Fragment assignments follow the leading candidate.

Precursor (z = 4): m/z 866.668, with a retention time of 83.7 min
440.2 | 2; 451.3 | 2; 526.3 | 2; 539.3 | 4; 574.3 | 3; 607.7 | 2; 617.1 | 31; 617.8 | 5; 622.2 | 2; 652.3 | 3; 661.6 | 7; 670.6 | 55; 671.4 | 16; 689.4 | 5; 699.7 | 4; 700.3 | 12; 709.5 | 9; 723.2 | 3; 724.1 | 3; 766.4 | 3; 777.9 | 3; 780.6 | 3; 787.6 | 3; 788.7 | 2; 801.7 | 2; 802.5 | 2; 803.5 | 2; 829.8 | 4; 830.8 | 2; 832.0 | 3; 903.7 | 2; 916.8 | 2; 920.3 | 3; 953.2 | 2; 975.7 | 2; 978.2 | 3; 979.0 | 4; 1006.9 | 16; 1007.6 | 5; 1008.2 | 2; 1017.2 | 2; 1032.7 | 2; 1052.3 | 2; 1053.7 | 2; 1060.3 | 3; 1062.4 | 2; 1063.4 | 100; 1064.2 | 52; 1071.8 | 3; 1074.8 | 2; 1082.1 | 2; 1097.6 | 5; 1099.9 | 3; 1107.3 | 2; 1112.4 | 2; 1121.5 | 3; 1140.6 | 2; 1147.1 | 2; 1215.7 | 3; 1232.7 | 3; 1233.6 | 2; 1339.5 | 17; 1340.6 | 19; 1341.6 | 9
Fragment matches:
m/z 574.3: y5
m/z 689.4: y6
m/z 802.5: y7
m/z 1339.5: y11
m/z 670.6: y11^2
m/z 978.2: b14^2
m/z 1006.9: b15^2
m/z 1063.4: b16^2
Potential peptides:
1. [iTRAQ8plex]-TTVSM[Oxidation]ALEEYLVC[Carbamidomethyl]HGIP[Oxidation]C[Carbamidomethyl]YTLDGDNIR (35%)
2. something unlisted (65%)

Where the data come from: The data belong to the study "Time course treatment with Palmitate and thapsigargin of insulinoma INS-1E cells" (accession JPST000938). Source organism: Rattus rattus. The sample: material: INS-1E insulinoma cells; strain: INS-1E. For digestion, trypsin was used. MS2 spectra: CID, acquired on LTQ Orbitrap Velos. MS2 resolution: low (0.5 m/z tolerance).